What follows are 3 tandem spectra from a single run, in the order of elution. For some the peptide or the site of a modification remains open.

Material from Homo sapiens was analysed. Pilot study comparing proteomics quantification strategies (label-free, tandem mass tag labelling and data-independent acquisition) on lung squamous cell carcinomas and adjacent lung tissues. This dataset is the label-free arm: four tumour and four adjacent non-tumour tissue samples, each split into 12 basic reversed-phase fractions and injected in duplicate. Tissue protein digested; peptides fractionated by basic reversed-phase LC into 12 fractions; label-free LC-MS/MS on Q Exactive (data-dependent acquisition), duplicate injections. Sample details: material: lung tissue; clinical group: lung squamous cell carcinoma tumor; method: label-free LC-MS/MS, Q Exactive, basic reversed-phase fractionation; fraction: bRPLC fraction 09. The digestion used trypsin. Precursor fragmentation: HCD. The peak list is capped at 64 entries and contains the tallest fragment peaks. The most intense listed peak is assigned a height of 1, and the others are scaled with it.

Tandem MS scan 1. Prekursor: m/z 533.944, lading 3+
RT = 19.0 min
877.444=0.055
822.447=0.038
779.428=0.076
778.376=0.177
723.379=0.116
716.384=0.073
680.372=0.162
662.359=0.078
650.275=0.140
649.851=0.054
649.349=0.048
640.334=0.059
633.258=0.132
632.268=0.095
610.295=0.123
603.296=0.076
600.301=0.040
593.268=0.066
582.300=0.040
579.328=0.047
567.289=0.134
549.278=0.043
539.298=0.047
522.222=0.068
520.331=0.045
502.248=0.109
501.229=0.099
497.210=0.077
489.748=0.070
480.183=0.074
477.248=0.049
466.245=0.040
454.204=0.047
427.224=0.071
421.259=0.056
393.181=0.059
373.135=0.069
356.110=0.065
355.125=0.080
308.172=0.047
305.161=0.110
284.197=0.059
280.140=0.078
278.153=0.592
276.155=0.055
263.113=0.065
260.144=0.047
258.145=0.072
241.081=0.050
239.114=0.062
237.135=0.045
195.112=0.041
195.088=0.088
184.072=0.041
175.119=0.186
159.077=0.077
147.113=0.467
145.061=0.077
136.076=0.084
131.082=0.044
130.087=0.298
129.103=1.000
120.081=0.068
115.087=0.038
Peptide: (carb)-TGTHGLLVKQEDMK
Estimated confidence: very high, 99%
Calculated mass: 1598.8086 Da; Explained intensity: 61%
Labelled peaks:
877.444=0.055 y7
822.447=0.038 b8
779.428=0.076 ?
778.376=0.177 y6
723.379=0.116 b7
716.384=0.073 ?
680.372=0.162 ?
662.359=0.078 ?
650.275=0.140 y5
649.851=0.054 y11(2+) iso1
649.349=0.048 y11(2+)
640.334=0.059 ?
633.258=0.132 y5-17
632.268=0.095 y5-18
610.295=0.123 b6
603.296=0.076 ?
600.301=0.040 ?
593.268=0.066 ?
582.300=0.040 a6
579.328=0.047 ?
567.289=0.134 ?
549.278=0.043 ?
539.298=0.047 ?
522.222=0.068 y4
520.331=0.045 ?
502.248=0.109 ?
501.229=0.099 KQED internal
497.210=0.077 b5
489.748=0.070 ?
480.183=0.074 ?
477.248=0.049 ?
466.245=0.040 ?
454.204=0.047 ?
427.224=0.071 ?
421.259=0.056 HGLL internal
393.181=0.059 y3
373.135=0.069 QED internal
356.110=0.065 ?
355.125=0.080 QED-18 internal
308.172=0.047 HGL internal
305.161=0.110 ?
284.197=0.059 GLL internal
280.140=0.078 ?
278.153=0.592 y2
276.155=0.055 ?
263.113=0.065 ?
260.144=0.047 y2-18
258.145=0.072 ?
241.081=0.050 ?
239.114=0.062 ?
237.135=0.045 ?
195.112=0.041 ?
195.088=0.088 ?
184.072=0.041 b2-18
175.119=0.186 ?
159.077=0.077 ?
147.113=0.467 y1
145.061=0.077 b1
136.076=0.084 ?
131.082=0.044 ?
130.087=0.298 y1-17
129.103=1.000 y1-18
120.081=0.068 ?
115.087=0.038 ?

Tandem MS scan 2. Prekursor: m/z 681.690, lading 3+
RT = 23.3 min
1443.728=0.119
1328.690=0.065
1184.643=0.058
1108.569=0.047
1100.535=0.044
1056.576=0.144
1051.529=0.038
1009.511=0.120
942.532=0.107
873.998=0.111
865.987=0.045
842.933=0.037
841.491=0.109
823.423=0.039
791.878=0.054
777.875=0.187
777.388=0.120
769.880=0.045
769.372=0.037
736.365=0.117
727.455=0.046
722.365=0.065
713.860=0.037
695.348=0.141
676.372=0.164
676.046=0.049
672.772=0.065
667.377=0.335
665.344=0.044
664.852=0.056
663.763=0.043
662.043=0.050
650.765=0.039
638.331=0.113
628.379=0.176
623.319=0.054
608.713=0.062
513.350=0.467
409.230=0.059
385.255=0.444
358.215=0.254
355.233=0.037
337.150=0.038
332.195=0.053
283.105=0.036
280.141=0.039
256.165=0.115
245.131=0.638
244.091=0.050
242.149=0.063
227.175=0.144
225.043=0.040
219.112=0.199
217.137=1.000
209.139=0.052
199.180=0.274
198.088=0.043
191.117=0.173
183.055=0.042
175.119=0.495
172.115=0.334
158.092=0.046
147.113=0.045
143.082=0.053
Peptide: MILIQ(deam)DGSQNTNVDKPLR
Estimated confidence: moderate, 70%
Lower-ranked matches: MILIQDGSQNTNVDKPLR with an M+1 precursor [very low, 30%]
A deamidated peptide is hard to tell from a heavier isotope of the unmodified one.
Labelled peaks (top candidate):
1443.728=0.119 y13
1328.690=0.065 y12
1184.643=0.058 y10
1108.569=0.047 ?
1100.535=0.044 ?
1056.576=0.144 y9
1051.529=0.038 ?
1009.511=0.120 ?
942.532=0.107 y8
873.998=0.111 ?
865.987=0.045 ?
842.933=0.037 ?
841.491=0.109 y7
823.423=0.039 ?
791.878=0.054 ?
777.875=0.187 y14-18(2+)
777.388=0.120 ?
769.880=0.045 ?
769.372=0.037 ?
736.365=0.117 ?
727.455=0.046 y6
722.365=0.065 y13(2+)
713.860=0.037 y13-17(2+)
695.348=0.141 ?
676.372=0.164 ?
676.046=0.049 ?
672.772=0.065 ?
667.377=0.335 ?
665.344=0.044 ?
664.852=0.056 y12(2+)
663.763=0.043 ?
662.043=0.050 ?
650.765=0.039 ?
638.331=0.113 ?
628.379=0.176 y5
623.319=0.054 ?
608.713=0.062 ?
513.350=0.467 y4
409.230=0.059 ?
385.255=0.444 y3
358.215=0.254 b3
355.233=0.037 ?
337.150=0.038 ?
332.195=0.053 ?
283.105=0.036 ?
280.141=0.039 ?
256.165=0.115 ?
245.131=0.638 b2
244.091=0.050 ?
242.149=0.063 ?
227.175=0.144 IL internal
225.043=0.040 ?
219.112=0.199 ?
217.137=1.000 a2
209.139=0.052 ?
199.180=0.274 IL-28 internal
198.088=0.043 ?
191.117=0.173 ?
183.055=0.042 ?
175.119=0.495 y1
172.115=0.334 ?
158.092=0.046 y1-17
147.113=0.045 ?
143.082=0.053 ?

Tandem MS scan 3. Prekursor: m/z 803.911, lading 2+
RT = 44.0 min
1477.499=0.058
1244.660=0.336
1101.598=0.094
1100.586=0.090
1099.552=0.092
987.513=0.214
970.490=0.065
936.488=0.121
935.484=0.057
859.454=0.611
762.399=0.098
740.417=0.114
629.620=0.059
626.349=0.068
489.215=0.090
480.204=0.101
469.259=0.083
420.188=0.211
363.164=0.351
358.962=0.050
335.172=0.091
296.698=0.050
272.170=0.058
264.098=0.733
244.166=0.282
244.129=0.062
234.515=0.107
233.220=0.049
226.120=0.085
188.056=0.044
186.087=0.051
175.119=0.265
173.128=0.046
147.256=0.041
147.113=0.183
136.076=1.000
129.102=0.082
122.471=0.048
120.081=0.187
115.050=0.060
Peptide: (carb)-GYVGSIQPHGVFFR
Estimated confidence: very high, 99%
Calculated mass: 1605.8052 Da; Explained intensity: 72%
Labelled peaks:
1477.499=0.058 ?
1244.660=0.336 y11
1101.598=0.094 y9 iso1
1100.586=0.090 y9
1099.552=0.092 ?
987.513=0.214 y8
970.490=0.065 y8-17
936.488=0.121 ?
935.484=0.057 ?
859.454=0.611 y7
762.399=0.098 y6
740.417=0.114 ?
629.620=0.059 ?
626.349=0.068 ?
489.215=0.090 b5-18
480.204=0.101 ?
469.259=0.083 y3
420.188=0.211 b4
363.164=0.351 b3
358.962=0.050 ?
335.172=0.091 a3
296.698=0.050 ?
272.170=0.058 ?
264.098=0.733 b2
244.166=0.282 ?
244.129=0.062 VGS internal
234.515=0.107 ?
233.220=0.049 ?
226.120=0.085 QP internal
188.056=0.044 ?
186.087=0.051 ?
175.119=0.265 y1
173.128=0.046 ?
147.256=0.041 ?
147.113=0.183 ?
136.076=1.000 imm Y
129.102=0.082 ?
122.471=0.048 ?
120.081=0.187 imm F
115.050=0.060 ?